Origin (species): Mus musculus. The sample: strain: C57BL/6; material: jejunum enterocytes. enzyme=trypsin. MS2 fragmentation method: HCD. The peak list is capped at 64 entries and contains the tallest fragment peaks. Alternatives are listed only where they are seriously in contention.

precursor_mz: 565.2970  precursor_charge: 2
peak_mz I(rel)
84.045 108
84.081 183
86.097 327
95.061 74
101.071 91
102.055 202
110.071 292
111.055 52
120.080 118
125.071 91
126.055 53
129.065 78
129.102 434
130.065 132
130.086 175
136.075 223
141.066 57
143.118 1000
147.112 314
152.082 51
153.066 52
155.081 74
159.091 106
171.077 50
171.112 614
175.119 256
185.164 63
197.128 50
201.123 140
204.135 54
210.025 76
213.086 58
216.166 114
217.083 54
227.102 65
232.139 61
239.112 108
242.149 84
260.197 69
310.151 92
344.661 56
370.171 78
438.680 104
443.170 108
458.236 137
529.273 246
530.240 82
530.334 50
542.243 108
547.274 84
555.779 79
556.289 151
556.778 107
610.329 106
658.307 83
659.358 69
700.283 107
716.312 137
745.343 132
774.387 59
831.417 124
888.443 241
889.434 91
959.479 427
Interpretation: AVAGGDEQAAIK
Probability correct: 0.99
Modified residues: none
Error: +1.7 ppm
Intensity explained: 52%
Backbone bonds with an ion: 7 of 11
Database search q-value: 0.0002
Order taken from the database: A1-V2, D6-E7, Q8-A10
Assignments:
imm(E-H2O) 84.045
imm(K-NH3) 84.081
imm(L/I) 86.097
imm(Q) 101.071
imm(E) 102.055
int AG 129.065
y1-H2O+ 129.102
y1-NH3+ 130.086
a2+ 143.118
y1+ 147.112
b2+ 171.112
b3+ 242.149
y2+ 260.197
y5+ 530.334
precursor-H2O++ 556.289
precursor-NH3++ 556.778
y7+ 774.387
y8+ 831.417
y9+ 888.443
y10+ 959.479